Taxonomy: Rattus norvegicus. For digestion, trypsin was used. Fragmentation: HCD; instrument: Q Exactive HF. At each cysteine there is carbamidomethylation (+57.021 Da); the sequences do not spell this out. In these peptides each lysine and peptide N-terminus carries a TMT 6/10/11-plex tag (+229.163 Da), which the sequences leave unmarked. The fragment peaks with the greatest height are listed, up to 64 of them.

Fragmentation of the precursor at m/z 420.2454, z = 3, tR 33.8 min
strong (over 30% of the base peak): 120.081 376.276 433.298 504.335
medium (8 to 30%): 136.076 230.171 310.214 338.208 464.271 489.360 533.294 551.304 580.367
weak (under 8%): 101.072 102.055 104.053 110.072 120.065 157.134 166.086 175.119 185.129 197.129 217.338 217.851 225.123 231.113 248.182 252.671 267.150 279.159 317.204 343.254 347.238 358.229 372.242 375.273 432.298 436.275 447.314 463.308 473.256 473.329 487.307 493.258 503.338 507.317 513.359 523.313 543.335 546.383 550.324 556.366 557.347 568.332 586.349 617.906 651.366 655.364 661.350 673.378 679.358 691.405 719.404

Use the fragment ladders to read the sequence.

The neutral mass is 1257.714 Da for the 3+ precursor at m/z 420.2454.

Start at 19.018 (water plus a proton) and follow the y series from the C-terminus:
y1 376.276: +357.258 = K(+229.16)
y2 433.298: +57.022 = G
y3 580.367: +147.069 = F
Step from the final y ion to the whole peptide (MH+): 678.35 = a gap (residues unknown)

The b ions, taken from the N-terminus, build up from a proton (1.007):
b1 317.204: +316.197 = S with the terminal +229.16
b2 464.271: +147.067 = F
b3 551.304: +87.033 = S
b4 679.358: +128.054 = Q
MH+ - H2O - last b ion: 561.35 = a gap (residues unknown)

Peptide match SFSQFGK; calc. mass 1257.712 Da.

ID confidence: very high
Fragment assignments: 376.28 (y1); 433.30 (y2); 580.37 (y3); 317.20 (b1); 464.27 (b2); 551.30 (b3); 679.36 (b4); 691.41 (y4-NH3); 533.29 (b3-H2O); 661.35 (b4-H2O); 436.28 (a2); 523.31 (a3); 651.37 (a4); 101.07 (imm Q); 120.08 (imm F); 230.17 (tag ion)